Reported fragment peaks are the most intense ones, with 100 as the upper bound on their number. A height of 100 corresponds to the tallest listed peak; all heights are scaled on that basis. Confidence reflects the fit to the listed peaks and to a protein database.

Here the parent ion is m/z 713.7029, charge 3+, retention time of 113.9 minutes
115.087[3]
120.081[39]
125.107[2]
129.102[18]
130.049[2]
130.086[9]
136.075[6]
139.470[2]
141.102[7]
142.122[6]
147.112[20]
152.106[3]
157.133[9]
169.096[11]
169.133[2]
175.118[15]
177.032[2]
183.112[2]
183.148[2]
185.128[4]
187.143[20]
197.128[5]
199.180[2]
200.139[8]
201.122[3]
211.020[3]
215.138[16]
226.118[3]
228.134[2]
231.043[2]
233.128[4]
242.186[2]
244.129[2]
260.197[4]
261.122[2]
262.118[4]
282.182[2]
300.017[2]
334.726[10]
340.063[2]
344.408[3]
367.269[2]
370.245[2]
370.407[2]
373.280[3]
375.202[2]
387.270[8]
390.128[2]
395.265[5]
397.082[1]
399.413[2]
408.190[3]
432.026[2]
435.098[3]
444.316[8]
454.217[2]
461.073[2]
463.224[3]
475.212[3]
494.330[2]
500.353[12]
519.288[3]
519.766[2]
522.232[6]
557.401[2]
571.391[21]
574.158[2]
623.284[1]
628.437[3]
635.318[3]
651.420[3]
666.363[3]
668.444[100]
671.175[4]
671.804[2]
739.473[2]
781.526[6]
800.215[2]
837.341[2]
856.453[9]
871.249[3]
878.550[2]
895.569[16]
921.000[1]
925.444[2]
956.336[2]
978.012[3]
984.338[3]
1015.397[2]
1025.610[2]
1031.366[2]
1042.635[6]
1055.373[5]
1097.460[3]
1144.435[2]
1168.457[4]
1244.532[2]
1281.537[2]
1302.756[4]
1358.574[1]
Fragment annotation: Imm-F at 120.081, Imm-Y at 136.075, internal PA-CO at 141.102, internal AI-CO at 157.133, internal PA at 169.096, y(1) at 175.118, internal AI at 185.128, a(2) at 187.143, b(2)-H2O at 197.128, internal NL-CO at 200.139, b(2) at 215.138, internal NL at 228.134, internal PY-CO at 233.128, internal PY at 261.122, internal FN at 262.118, internal LPA at 282.182, y(6)++ at 334.726, y(3)-NH3 at 370.245, internal FNL at 375.202, y(3) at 387.270, internal LPAI at 395.265, internal PYF at 408.190, internal PAILV at 494.330, y(4) at 500.353, internal PYFN at 522.232, y(5) at 571.391, internal PYFNL at 635.318, y(6)-NH3 at 651.420, y(6) at 668.444, y(7) at 781.526, b(5) at 837.341, y(8)-NH3 at 878.550, y(8) at 895.569, y(9)-NH3 at 1025.610, y(9) at 1042.635, b(7) at 1097.460, b(8) at 1244.532, y(11) at 1302.756, b(9) at 1358.574
Best hit: LTIC(gsh)TPYFNLPAILVR
Estimated confidence: very likely
Error: -1.7 ppm; Share of listed intensity explained: 65%; Cleavages seen: 10 of 15; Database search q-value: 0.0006; From protein: CDP-diacylglycerol--serine O-phosphatidyltransferase PssA (pssA, P23830); Stretches of unproven order: L1-T2, I3-T5, P6-Y7, L14-V15

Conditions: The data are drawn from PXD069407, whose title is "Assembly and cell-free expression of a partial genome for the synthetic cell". Recorded for this sample: material: cell-free expression reaction (PURE system); time: 16 h at 37 °C; extract: tryptic digest. The digest was prepared with trypsin. The peptides were measured on Q Exactive.